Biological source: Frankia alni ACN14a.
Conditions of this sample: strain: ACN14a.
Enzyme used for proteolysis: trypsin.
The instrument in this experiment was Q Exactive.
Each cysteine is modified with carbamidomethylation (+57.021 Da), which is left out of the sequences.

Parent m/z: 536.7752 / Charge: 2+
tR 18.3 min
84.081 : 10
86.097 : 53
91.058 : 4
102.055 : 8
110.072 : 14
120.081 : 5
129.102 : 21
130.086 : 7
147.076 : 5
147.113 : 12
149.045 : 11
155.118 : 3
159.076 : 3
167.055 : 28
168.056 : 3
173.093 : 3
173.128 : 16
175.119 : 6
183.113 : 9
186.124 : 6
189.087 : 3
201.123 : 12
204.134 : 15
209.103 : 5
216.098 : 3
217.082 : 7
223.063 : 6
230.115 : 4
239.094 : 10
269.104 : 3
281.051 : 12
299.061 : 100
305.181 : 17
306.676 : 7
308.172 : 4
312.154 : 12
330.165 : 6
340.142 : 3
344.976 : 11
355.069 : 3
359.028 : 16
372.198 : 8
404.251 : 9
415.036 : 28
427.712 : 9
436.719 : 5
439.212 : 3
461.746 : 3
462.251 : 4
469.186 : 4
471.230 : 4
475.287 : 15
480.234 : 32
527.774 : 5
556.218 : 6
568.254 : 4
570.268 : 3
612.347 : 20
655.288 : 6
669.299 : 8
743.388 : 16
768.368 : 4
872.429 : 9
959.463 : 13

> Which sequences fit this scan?
LSEMHAVTGK 99%

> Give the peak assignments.
84.081,imm. K-NH3
86.097,imm. L/I
102.055,imm. E
110.072,imm. H
129.102,y1-H2O
130.086,y1-NH3
147.113,y1
159.076,internal TG
173.128,a2
183.113,b2-H2O
186.124,y2-H2O
189.087,internal SE-CO
201.123,b2
204.134,y2
209.103,internal HA
217.082,internal SE
269.104,internal MH
305.181,y3
306.676,y6 2+
308.172,internal HAV
312.154,b3-H2O
330.165,b3
340.142,internal MHA
372.198,y7 2+
404.251,y4
427.712,y8-H2O 2+
436.719,y8 2+
439.212,internal MHAV
469.186,internal EMHA
471.230,y9-H2O 2+
475.287,y5
480.234,y9 2+
527.774,p-H2O 2+
612.347,y6
669.299,b6
743.388,y7
768.368,b7
872.429,y8
959.463,y9

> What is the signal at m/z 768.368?
m/z 768.368 = b7; the first 7 residues (LSEMHAV), charge 1+.

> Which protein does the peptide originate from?
Aminotransferase (FRAAL0507, Q0RTB9), residues 231 to 240.

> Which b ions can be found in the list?
b2, b3, b6 and b7.